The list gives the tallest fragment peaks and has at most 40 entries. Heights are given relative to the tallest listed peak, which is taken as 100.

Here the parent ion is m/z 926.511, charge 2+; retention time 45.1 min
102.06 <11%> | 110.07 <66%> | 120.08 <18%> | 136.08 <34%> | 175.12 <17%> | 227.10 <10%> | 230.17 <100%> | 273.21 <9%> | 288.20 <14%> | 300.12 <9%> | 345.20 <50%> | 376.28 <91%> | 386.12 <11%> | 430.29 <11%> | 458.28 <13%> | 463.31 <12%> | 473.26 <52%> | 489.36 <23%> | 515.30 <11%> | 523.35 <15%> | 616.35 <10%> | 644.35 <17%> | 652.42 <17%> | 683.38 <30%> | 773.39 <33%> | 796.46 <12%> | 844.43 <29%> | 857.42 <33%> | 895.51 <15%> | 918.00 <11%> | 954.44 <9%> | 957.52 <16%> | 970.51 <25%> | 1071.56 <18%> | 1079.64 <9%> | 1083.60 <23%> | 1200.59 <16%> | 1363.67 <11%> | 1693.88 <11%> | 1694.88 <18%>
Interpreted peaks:
- y1, 376.28
- y2, 489.36
- y3, 652.42
- y5, 895.51
- y7, 1079.64
- b1, 345.20
- b2, 458.28
- b3, 515.30
- b4, 644.35
- b5, 773.39
- b6, 844.43
- b7, 957.52
- b8, 1071.56
- b9, 1200.59
- b10, 1363.67
- a2, 430.29
- a4, 616.35
- prec-NH3++, 918.00
- Imm-E, 102.06
- Imm-Y, 136.08
- whole tag, 230.17
Best hit: [+229.1629]-DLGEEALNEYLK[+229.1629] [confident, 99%]
Molecular formula: C77[13C]8H136N16[15N]2O27
Theoretical neutral mass: 1851.0031 Da
Share of listed intensity explained: 58%
Cleavages seen: 11 of 11
Precursor neutral mass: 1851.007 Da
Order not fixed by the main ion series: none

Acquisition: Sample origin: Homo sapiens. The sample: run type: fraction series; material: synovial tissue; mixed groups: rheumatoid arthritis pools and osteoarthritis pools; extract: high pH reversed-phase peptide fraction. Cleavage enzyme: trypsin. Setup: Q Exactive, HCD.